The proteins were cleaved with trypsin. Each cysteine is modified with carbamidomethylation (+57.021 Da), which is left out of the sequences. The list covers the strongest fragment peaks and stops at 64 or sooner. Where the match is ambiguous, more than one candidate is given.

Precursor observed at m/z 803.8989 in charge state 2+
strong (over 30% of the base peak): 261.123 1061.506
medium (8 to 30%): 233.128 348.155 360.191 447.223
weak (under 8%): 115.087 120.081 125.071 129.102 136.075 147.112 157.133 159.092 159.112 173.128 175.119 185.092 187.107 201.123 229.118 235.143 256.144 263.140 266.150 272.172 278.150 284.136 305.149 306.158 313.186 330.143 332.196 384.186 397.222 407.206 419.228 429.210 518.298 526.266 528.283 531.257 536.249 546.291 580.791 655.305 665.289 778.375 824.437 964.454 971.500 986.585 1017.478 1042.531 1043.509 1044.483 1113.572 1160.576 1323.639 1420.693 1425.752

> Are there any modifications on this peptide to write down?
No reportable modification.

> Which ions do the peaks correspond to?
{"y1 +R": 175.119, "y2 +M": 306.158, "y3 +T": 407.206, "y4 +E": 536.249, "y5 +E": 665.289, "y6 +I": 778.375, "y7 +W": 964.454, "y8 +P": 1061.506, "y8++": 531.257, "y9 +V": 1160.576, "y9++": 580.791, "y10 +Y": 1323.639, "y11 +P": 1420.693, "b2 +VS": 187.107, "b4 +PY": 447.223, "b5 +V": 546.291, "y8-NH3": 1044.483, "b3-H2O": 266.150, "b4-H2O": 429.210, "b5-H2O": 528.283, "a2": 159.112, "a4": 419.228, "a5": 518.298, "internal SP": 185.092, "internal PY-CO": 233.128, "internal YV-CO": 235.143, "internal PY": 261.123, "internal YV": 263.140, "internal SPY-H2O": 330.143, "internal SPY": 348.155, "internal PYV": 360.191, "internal PWI": 397.222, "internal PWIE": 526.266, "internal PWIEE": 655.305, "imm. Y": 136.075, "imm. W": 159.092}

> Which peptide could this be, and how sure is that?
1) VSPYVPWIEETMR (0.99)

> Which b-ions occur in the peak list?
b2, b4 and b5.

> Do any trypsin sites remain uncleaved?
No site was missed.